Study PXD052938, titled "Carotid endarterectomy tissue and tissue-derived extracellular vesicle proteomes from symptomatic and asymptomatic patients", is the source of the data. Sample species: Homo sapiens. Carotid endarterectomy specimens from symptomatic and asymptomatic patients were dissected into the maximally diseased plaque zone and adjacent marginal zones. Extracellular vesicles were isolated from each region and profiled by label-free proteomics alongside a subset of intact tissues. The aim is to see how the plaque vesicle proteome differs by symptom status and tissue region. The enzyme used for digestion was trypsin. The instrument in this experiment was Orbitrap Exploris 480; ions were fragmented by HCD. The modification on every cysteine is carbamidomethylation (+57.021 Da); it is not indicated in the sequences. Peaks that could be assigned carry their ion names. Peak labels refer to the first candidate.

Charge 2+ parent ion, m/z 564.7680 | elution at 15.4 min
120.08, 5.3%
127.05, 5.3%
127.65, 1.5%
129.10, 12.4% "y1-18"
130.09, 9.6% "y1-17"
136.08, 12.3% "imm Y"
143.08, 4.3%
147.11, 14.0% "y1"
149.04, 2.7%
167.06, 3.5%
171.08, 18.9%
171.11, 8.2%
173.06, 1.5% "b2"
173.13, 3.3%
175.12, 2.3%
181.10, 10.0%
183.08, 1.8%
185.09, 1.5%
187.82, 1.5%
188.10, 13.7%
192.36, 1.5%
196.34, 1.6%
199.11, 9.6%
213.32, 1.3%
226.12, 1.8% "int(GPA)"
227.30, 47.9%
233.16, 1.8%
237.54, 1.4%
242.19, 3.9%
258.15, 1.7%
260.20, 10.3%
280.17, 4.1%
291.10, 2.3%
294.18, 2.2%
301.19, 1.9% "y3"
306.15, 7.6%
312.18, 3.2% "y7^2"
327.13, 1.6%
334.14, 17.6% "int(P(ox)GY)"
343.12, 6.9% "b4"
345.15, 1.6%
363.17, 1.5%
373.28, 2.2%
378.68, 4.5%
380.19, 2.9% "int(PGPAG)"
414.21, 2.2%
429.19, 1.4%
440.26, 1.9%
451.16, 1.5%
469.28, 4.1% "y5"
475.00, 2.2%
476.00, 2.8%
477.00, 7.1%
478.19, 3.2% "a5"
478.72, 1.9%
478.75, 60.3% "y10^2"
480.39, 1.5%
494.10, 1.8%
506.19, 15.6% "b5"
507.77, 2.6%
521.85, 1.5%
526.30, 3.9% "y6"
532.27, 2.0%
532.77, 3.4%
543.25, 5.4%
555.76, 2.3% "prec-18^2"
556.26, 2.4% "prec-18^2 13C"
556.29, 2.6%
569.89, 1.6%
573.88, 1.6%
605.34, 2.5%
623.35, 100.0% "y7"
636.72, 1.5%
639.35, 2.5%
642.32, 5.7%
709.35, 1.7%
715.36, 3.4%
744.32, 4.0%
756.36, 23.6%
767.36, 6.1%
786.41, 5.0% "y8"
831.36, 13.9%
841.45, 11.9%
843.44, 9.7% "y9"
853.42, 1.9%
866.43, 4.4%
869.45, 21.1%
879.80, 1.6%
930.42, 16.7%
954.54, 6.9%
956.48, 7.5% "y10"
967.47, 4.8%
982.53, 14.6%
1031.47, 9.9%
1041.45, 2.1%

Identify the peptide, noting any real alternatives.
GDP(ox)GYPGPAGPK (prob. 0.90)

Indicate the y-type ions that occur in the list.
y1, y3, y5, y6, y7, y8, y9 and y10.

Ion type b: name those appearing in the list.
b2, b4 and b5.

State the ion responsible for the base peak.
Ion: y7. m/z: 623.35. Corresponds to the last 7 residues (PGPAGPK), charge 1+.

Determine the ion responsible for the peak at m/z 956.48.
Ion y10 is the peak at m/z 956.48: the last 10 residues (PGYPGPAGPK), charge 1+.